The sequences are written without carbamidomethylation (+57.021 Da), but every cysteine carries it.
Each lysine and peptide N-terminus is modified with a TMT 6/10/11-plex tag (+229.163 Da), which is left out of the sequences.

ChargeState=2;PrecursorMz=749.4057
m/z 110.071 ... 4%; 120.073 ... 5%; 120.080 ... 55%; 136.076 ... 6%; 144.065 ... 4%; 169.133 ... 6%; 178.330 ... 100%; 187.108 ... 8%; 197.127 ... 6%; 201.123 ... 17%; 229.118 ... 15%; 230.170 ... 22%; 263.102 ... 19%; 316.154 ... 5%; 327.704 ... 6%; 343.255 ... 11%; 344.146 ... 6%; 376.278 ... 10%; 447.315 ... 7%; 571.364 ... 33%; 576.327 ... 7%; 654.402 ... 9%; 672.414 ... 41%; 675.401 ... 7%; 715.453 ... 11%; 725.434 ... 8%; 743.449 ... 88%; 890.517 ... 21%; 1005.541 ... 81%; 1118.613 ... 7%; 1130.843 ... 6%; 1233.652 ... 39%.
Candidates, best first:
  LLDTAFDLDVF (confidence 99%)
Chemical formula: C68[13C]4H109N12[15N]O21
Error: +0.2 ppm
Explained intensity: 71%
Cleavages seen: 7 of 10
Species: Homo sapiens
Observed mass: 1496.797 Da
Specificity: one end was not made by the enzyme
Order not fixed by the main ion series: L2-D3, L8-D9, V10-F11
Annotated peaks:
b5 743.449
b7 1005.541
F immonium 120.080
b4 672.414
b9 1233.652
b3 571.364
tag ion 230.170
b6 890.517
int. FD 263.102
int. LD-CO 201.123
int. LD 229.118
a5 715.453
b1 343.255
b4-H2O 654.402
b5-H2O 725.434
int. DLD 344.146

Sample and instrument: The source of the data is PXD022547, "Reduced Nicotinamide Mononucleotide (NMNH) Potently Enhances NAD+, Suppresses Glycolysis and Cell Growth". Sample source (organism): Homo sapiens. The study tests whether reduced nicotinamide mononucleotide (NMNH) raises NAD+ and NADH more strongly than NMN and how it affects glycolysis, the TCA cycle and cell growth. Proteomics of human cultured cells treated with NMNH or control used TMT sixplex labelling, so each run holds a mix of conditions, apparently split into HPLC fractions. Sample details: material: cultured cells. Proteins were subjected to digestion with trypsin. The instrument in this experiment was Orbitrap Fusion Lumos; ions were fragmented by HCD.